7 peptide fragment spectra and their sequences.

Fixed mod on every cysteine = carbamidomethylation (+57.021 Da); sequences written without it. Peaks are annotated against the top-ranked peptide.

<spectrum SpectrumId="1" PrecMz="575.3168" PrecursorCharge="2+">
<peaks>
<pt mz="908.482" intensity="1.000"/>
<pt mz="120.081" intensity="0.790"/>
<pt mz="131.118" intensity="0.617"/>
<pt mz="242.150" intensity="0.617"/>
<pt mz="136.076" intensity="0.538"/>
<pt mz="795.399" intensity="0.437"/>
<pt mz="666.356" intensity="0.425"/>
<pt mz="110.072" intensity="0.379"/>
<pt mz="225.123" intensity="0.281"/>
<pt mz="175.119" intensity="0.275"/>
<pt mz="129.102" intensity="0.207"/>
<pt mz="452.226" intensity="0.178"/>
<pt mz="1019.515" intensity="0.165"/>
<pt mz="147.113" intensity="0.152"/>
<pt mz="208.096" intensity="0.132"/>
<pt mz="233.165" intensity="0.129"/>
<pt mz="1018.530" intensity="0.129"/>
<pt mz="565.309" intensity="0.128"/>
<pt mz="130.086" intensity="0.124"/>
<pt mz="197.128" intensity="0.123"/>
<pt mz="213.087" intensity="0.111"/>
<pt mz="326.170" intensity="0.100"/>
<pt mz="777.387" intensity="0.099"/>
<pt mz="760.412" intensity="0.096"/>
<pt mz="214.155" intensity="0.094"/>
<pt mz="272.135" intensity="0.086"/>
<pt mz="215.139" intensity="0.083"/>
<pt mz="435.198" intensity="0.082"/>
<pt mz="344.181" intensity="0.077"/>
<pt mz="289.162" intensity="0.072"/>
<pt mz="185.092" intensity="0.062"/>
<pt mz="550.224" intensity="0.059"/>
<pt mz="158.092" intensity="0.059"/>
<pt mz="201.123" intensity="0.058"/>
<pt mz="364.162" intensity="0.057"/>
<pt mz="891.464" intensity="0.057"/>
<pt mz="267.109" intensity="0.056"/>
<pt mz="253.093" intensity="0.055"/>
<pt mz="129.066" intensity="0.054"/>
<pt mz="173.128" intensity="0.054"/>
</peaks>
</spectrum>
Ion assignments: 175.12 is y1 +R | 289.16 is y2 +N | 452.23 is y3 +Y | 565.31 is y4 +L | 666.36 is y5 +T | 795.40 is y6 +E | 908.48 is y7 +L | 242.15 is b2 +LQ | 158.09 is y1-NH3 | 272.14 is y2-NH3 | 435.20 is y3-NH3 | 777.39 is y6-H2O | 891.46 is y7-NH3 | 1018.53 is y8-H2O | 1019.52 is y8-NH3 | 225.12 is b2-NH3 | 214.16 is a2 | 197.13 is internal TL-H2O | 215.14 is internal TL | 326.17 is internal LET-H2O | 344.18 is internal LET | 136.08 is imm(Y)
Peptide matches: {"LQLETLYNR": "almost certain, 99%"}
Chemical formula: C51H84N14O16; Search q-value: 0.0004; Residues the ladder does not order: L1-Q2

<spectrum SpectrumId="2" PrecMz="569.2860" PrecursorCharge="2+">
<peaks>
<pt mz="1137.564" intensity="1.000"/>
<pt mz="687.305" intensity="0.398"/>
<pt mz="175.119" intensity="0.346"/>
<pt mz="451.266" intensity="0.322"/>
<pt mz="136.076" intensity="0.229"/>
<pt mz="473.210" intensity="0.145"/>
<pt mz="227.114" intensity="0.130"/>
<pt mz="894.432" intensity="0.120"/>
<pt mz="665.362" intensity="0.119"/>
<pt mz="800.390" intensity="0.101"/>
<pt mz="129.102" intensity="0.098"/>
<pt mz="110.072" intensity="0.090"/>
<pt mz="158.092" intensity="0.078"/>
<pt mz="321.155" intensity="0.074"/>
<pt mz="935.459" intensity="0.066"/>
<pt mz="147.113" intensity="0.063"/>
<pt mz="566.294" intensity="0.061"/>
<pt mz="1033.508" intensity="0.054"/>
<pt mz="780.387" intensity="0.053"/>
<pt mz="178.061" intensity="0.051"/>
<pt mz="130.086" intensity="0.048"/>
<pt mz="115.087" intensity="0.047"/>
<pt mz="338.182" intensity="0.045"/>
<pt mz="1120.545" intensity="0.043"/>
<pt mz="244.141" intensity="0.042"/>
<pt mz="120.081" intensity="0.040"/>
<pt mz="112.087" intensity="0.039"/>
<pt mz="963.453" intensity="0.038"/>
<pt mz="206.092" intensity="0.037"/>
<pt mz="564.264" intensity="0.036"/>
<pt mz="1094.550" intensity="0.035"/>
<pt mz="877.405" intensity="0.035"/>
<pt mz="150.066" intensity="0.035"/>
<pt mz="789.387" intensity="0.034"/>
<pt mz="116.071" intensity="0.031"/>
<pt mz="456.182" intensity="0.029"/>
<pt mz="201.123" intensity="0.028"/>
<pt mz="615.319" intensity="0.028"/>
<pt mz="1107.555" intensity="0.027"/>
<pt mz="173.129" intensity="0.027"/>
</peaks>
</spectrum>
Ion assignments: 175.12 is y1 +R | 338.18 is y2 +Y | 451.27 is y3 +L | 566.29 is y4 +D | 665.36 is y5 +V | 780.39 is y6 +D | 894.43 is y7 +N | 244.14 is b2 +SR | 473.21 is b4 +ND | 687.31 is b6 +VD | 800.39 is b7 +L | 963.45 is b8 +Y | 158.09 is y1-NH3 | 321.16 is y2-NH3 | 877.41 is y7-NH3 | 1033.51 is y8-NH3 | 227.11 is b2-NH3 | 456.18 is b4-NH3 | 935.46 is a8 | 1137.56 is precursor | 112.09 is imm(R-NH3) | 136.08 is imm(Y)
Peptide matches: {"SRNDVDLYR": "almost certain, 99%"}
Chemical formula: C47H76N16O17; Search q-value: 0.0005; Residues the ladder does not order: S1-R2

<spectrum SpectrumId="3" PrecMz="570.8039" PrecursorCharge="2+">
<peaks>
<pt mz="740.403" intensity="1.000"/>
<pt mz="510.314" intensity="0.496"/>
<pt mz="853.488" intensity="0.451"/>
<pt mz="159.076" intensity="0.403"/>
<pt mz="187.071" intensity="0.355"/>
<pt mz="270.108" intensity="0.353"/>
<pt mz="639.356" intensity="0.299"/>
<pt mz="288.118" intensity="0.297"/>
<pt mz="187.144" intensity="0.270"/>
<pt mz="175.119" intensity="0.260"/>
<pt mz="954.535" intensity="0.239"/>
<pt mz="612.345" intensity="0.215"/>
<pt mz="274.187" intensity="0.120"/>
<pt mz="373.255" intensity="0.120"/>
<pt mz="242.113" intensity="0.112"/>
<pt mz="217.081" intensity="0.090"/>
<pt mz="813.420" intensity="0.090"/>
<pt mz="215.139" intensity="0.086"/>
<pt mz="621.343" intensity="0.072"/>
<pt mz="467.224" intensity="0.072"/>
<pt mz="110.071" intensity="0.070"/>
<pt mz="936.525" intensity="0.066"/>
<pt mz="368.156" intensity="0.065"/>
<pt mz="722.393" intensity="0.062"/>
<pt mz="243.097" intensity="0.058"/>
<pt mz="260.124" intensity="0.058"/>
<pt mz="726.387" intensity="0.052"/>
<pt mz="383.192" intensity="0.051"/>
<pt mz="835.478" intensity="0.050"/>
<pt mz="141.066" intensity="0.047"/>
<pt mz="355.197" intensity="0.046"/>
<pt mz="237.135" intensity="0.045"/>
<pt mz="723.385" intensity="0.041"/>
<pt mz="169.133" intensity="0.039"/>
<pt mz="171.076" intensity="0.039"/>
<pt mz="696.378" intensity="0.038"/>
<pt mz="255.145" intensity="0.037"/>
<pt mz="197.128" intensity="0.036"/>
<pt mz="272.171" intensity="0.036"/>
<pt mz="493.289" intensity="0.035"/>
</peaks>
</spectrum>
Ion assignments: 175.12 is y1 +R | 274.19 is y2 +V | 373.26 is y3 +V | 510.31 is y4 +H | 639.36 is y5 +E | 740.40 is y6 +T | 853.49 is y7 +L | 954.54 is y8 +T | 187.07 is b2 +DA | 288.12 is b3 +T | 493.29 is y4-NH3 | 621.34 is y5-H2O | 722.39 is y6-H2O | 835.48 is y7-H2O | 936.53 is y8-H2O | 270.11 is b3-H2O | 383.19 is b4-H2O | 159.08 is a2 | 260.12 is a3 | 187.14 is internal TL-CO | 197.13 is internal TL-H2O | 215.14 is internal TL | 237.14 is internal HV | 368.16 is internal TEH | 467.22 is internal TEHV | 110.07 is imm(H)
Peptide matches: {"DATLTEHVVR": "almost certain, 99%"}
Chemical formula: C48H81N15O17; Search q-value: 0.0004; Residues the ladder does not order: D1-A2

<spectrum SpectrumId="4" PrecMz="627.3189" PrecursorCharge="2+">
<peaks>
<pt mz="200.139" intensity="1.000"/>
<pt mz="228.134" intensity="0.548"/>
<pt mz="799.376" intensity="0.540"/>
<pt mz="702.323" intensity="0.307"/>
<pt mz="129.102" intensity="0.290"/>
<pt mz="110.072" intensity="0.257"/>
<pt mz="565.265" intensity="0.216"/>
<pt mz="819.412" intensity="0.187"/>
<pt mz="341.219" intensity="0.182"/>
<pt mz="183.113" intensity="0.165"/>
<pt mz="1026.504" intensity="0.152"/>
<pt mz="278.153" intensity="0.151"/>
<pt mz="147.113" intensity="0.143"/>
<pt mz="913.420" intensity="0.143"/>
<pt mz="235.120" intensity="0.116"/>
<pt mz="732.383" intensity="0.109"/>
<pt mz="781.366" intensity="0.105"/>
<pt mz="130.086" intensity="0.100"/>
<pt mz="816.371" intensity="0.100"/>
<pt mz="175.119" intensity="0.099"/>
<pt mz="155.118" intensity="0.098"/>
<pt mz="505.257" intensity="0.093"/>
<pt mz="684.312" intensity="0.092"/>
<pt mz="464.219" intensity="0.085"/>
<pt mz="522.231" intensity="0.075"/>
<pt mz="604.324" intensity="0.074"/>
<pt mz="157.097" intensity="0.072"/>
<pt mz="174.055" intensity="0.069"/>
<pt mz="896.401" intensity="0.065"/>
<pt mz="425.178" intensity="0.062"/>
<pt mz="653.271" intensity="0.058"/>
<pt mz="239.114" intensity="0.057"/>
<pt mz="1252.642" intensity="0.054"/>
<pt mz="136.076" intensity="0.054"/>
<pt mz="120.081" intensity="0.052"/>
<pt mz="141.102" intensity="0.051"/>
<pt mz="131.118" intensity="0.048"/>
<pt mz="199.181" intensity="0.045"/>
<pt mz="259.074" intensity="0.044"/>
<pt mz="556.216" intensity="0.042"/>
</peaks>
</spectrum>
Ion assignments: 147.11 is y1 +K | 278.15 is y2 +M | 464.22 is y4 +GE | 565.27 is y5 +T | 702.32 is y6 +H | 799.38 is y7 +P | 913.42 is y8 +N | 1026.50 is y9 +I | 228.13 is b2 +NL | 341.22 is b3 +I | 129.10 is y1-H2O | 130.09 is y1-NH3 | 684.31 is y6-H2O | 781.37 is y7-H2O | 896.40 is y8-NH3 | 200.14 is a2 | 235.12 is internal PH | 239.11 is internal HT | 425.18 is internal HTGE | 522.23 is internal PHTGE | 653.27 is internal PHTGEM | 110.07 is imm(H)
Peptide matches: {"NLINPHTGEMK": "almost certain, 99%"}
Chemical formula: C53H88N16O17S; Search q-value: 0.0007; Residues the ladder does not order: N1-L2, G8-E9

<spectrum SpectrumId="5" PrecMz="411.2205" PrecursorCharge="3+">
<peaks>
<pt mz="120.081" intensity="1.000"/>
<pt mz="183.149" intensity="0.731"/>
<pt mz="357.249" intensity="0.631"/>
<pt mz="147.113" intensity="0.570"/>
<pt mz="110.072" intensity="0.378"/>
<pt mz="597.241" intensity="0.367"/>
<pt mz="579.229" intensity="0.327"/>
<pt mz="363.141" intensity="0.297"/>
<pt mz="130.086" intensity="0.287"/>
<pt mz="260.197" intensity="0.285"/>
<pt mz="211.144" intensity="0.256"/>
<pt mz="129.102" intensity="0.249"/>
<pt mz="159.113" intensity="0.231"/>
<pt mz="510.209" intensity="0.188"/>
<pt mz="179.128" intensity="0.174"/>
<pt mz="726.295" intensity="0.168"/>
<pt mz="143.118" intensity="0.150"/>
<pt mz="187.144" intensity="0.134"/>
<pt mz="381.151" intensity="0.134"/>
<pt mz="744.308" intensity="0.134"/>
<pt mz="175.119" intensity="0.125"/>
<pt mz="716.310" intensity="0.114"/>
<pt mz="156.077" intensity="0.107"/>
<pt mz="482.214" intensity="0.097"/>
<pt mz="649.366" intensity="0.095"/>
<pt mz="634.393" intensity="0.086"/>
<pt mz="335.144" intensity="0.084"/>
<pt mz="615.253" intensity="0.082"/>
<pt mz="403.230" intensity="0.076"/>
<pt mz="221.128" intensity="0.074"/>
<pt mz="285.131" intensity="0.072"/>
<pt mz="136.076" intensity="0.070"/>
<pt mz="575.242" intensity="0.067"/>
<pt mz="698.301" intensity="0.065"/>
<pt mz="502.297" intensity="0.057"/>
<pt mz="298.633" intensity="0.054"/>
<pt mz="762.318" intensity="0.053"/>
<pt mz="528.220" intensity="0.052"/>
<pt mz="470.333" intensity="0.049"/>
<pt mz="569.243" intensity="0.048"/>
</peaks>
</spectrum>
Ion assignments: 147.11 is y1 +K | 260.20 is y2 +I | 357.25 is y3 +P | 179.13 is y3++ | 470.33 is y4 +I | 381.15 is b3 +ENH | 528.22 is b4 +F | 615.25 is b5 +S | 762.32 is b6 +F | 129.10 is y1-H2O | 130.09 is y1-NH3 | 363.14 is b3-H2O | 510.21 is b4-H2O | 597.24 is b5-H2O | 744.31 is b6-H2O | 183.15 is internal IP-CO | 211.14 is internal IP | 110.07 is imm(H) | 120.08 is imm(F)
Peptide matches: {"ENHFSFIPIK": "almost certain, 99%"}
Chemical formula: C59H86N14O15; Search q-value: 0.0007; Residues the ladder does not order: E1-H3

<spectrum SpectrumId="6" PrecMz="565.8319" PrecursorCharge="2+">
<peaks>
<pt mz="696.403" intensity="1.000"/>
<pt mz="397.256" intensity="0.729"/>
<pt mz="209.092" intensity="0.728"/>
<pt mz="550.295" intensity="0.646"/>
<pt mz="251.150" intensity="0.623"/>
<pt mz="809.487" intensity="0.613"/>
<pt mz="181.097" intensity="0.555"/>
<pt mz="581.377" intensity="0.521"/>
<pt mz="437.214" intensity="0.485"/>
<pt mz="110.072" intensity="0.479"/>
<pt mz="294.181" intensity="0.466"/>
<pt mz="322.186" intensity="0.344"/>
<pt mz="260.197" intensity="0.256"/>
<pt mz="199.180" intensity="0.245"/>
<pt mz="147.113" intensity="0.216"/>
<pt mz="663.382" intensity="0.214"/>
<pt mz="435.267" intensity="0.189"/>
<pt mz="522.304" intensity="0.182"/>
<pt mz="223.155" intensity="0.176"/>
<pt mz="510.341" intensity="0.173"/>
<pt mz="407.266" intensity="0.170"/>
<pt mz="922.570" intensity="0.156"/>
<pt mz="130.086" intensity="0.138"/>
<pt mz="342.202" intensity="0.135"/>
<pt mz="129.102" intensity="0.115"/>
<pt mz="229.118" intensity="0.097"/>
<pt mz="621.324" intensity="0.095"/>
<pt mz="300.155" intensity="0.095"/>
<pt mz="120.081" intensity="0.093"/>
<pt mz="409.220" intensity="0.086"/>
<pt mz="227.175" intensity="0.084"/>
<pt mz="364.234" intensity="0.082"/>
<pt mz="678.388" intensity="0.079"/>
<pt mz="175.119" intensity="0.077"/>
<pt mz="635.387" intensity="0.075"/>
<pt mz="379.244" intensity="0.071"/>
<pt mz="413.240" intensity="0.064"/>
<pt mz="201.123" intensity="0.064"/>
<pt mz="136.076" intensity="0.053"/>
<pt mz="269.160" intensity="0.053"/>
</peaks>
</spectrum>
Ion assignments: 147.11 is y1 +K | 260.20 is y2 +L | 397.26 is y3 +H | 510.34 is y4 +I | 581.38 is y5 +A | 696.40 is y6 +D | 809.49 is y7 +L | 922.57 is y8 +I | 209.09 is b2 +(pyro)-QP | 621.32 is b6 | 129.10 is y1-H2O | 130.09 is y1-NH3 | 379.24 is y3-H2O | 678.39 is y6-H2O | 181.10 is a2 | 294.18 is a3 | 199.18 is internal IL-CO | 201.12 is internal LD-CO | 223.16 is internal IH-CO | 227.18 is internal IL | 229.12 is internal LD | 251.15 is internal IH | 300.16 is internal LDA | 322.19 is internal AIH | 342.20 is internal ILD | 364.23 is internal IHL | 413.24 is internal ILDA | 437.21 is internal DAIH | 110.07 is imm(H)
Peptide matches: {"(pyro)-QPILDAIHLK": "almost certain, 99%"}
Chemical formula: C53H87N13O14; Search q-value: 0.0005; Residues the ladder does not order: Q1-P2

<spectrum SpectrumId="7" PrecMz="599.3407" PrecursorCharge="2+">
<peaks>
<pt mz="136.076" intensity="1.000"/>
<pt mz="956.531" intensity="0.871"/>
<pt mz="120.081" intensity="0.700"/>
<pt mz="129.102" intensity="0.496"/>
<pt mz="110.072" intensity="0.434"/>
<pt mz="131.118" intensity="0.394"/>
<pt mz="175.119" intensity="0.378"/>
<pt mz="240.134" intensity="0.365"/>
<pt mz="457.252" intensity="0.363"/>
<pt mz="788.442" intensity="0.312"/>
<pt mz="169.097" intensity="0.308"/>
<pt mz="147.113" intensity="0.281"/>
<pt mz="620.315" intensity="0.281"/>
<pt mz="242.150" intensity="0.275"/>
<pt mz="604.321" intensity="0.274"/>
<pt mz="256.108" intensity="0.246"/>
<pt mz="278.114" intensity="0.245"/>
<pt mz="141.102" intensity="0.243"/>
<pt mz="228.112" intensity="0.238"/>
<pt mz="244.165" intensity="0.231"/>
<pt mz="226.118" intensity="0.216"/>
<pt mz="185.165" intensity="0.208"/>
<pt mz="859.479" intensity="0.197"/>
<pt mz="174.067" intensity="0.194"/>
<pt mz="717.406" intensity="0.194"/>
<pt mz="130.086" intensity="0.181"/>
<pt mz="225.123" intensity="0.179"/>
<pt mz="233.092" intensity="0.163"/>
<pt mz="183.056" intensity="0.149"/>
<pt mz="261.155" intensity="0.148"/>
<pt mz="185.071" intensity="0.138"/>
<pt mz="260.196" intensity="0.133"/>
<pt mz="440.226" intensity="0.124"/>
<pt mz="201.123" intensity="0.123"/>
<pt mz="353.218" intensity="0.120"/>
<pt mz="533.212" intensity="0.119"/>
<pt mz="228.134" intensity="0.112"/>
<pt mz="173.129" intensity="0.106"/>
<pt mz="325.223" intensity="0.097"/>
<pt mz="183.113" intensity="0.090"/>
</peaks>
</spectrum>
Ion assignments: 175.12 is y1 +R | 457.25 is y4 +PAN | 604.32 is y5 +F | 717.41 is y6 +L | 788.44 is y7 +A | 859.48 is y8 +A | 956.53 is y9 +P | 242.15 is b2 +LQ | 440.23 is y4-NH3 | 225.12 is b2-NH3 | 240.13 is internal PAA | 353.22 is internal PAAL | 120.08 is imm(F)
Peptide matches: {"LQPAALFPANR": "almost certain, 99%"}
Chemical formula: C55H88N16O14; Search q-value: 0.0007; Residues the ladder does not order: L1-Q2, P8-N10

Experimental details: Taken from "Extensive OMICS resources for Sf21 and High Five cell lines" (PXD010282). The study's record names Spodoptera frugiperda and Trichoplusia ni. The peptides come from proteins digested with trypsin. Charge deconvolution was applied to those fragments whose charge was readable.